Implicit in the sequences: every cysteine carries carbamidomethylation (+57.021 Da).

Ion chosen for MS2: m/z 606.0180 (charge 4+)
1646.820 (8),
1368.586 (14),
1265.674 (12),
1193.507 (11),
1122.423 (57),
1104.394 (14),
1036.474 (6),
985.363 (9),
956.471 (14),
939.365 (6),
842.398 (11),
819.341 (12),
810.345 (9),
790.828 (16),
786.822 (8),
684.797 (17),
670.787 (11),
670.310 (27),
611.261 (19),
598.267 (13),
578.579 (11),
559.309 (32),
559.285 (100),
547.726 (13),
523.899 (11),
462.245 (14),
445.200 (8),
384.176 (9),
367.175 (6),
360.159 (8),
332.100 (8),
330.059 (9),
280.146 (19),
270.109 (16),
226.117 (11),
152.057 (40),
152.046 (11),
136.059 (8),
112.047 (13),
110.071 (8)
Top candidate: CGNCDAHLGHVFPDGPQPTGER
P(correct): 0.90
Modifications: only the fixed ones | Mass error: +1.8 ppm | Backbone bonds with an ion: 6 of 21 | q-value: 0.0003 | Protein match: Peptide methionine sulfoxide reductase MsrB (msrB, P0A748) | Protein positions: 95-116 | Protein's organism: Escherichia coli | Observed mass: 2420.043 Da
What each peak is: [(110.071, "imm. H"), (226.117, "int(PQ)"), (270.109, "int(PDG)"), (280.146, "y5 2+"), (332.100, "b3"), (559.285, "y5"), (670.310, "y6-NH3"), (790.828, "b14 2+"), (819.341, "b15 2+"), (985.363, "b9"), (1036.474, "y10-NH3"), (1122.423, "b10")]

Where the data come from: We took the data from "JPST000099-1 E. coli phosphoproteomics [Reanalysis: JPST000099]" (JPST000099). This sample is of Escherichia coli origin. The sample: extract: phosphopeptide enrichment. Protein digestion was performed with trypsin. MS used: TripleTOF 5600.